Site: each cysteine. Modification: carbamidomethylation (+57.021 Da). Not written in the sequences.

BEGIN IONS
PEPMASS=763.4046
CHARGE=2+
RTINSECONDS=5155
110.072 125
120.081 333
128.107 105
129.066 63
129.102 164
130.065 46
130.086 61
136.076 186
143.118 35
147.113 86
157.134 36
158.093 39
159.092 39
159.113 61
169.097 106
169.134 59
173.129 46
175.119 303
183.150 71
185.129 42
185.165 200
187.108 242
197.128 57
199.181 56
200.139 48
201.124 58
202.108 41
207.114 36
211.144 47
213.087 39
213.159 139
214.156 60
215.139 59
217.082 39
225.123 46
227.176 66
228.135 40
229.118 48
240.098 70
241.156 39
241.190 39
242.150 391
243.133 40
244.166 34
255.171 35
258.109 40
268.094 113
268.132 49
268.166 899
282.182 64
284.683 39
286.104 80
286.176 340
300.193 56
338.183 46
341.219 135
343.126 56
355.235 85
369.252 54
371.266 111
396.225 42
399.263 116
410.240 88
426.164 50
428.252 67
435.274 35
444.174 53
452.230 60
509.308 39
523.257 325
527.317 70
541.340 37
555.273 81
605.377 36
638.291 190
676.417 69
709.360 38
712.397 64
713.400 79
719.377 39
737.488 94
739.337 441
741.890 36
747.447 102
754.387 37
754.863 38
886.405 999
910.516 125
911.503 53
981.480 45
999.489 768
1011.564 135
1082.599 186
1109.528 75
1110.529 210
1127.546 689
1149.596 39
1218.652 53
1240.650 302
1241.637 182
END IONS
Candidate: VSVIQLFTDANYR
Estimated confidence: near certain
Theoretical neutral mass: 1524.7936 Da; Error: +0.7 ppm; Share of listed intensity explained: 65%; Bond coverage: 11 of 12; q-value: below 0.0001; Source protein: Solute carrier family 2, facilitated glucose transporter member 2 (Slc2a2, P14246); Residues: 288-300; Organism: Mus musculus; Precursor neutral mass: 1524.795 Da
Fragment ions:
ion	m/z
F immonium	120.081
Y immonium	136.076
y1-NH3	158.093
a2	159.113
b2-H2O	169.097
y1	175.119
internal-VI-CO	185.165
b2	187.108
internal-VI	213.159
internal-IQ-CO	214.156
internal-TD	217.082
internal-IQ	242.150
b3-H2O	268.166
internal-SVI-H2O	282.182
b3	286.176
internal-SVI	300.193
y2	338.183
internal-VIQ	341.219
internal-IQL	355.235
a4	371.266
b4	399.263
internal-SVIQ	428.252
y3	452.230
b5-H2O	509.308
y4	523.257
b5	527.317
y9-H2O++	555.273
y5	638.291
y6	739.337
y7	886.405
y8-H2O	981.480
y8	999.489
y9-H2O	1109.528
y9-NH3	1110.529
y9	1127.546

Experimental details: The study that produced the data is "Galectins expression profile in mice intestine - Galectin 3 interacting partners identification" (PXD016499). Species: Mus musculus. Conditions of this sample: strain: C57BL/6; material: jejunum enterocytes. The digestion used trypsin. For these spectra the fragmentation method was HCD.